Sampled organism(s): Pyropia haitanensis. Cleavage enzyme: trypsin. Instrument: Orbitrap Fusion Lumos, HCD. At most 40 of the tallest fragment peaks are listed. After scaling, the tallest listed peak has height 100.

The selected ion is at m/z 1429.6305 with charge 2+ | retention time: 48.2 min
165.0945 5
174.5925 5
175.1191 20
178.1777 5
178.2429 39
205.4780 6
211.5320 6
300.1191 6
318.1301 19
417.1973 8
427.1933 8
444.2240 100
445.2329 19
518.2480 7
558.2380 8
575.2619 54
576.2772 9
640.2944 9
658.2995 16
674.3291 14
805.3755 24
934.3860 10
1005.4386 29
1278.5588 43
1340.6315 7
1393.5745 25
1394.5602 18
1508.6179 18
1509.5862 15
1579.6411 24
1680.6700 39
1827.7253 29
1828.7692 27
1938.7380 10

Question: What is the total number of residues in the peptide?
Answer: The peptide is 27 residues long.

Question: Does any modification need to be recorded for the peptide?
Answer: Nope.

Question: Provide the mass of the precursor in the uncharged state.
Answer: With 1.00728 as the proton mass, (m/z − 1.00728) × 2 = 2857.246 Da.

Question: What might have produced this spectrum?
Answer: {"TTDVTGTINQFTADDGTDAEMVMPGDR": "confident, 99%"}

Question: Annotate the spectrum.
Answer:
175.1191: y1
444.2240: y4
674.3291: y6
805.3755: y7
1005.4386: y9
1278.5588: y12
1393.5745: y13
1508.6179: y14
1579.6411: y15
1680.6700: y16
1827.7253: y17
318.1301: b3
417.1973: b4
518.2480: b5
575.2619: b6
427.1933: y4-NH3
558.2380: y5-NH3
300.1191: b3-H2O
658.2995: b7-H2O

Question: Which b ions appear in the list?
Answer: b3, b4, b5 and b6.

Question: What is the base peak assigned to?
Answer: Peak m/z 444.2240 -> y4: the last 4 residues (PGDR), charge 1+.

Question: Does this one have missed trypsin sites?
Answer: The peptide contains none.

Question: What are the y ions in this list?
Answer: y1, y4, y6, y7, y9, y12, y13, y14, y15, y16 and y17.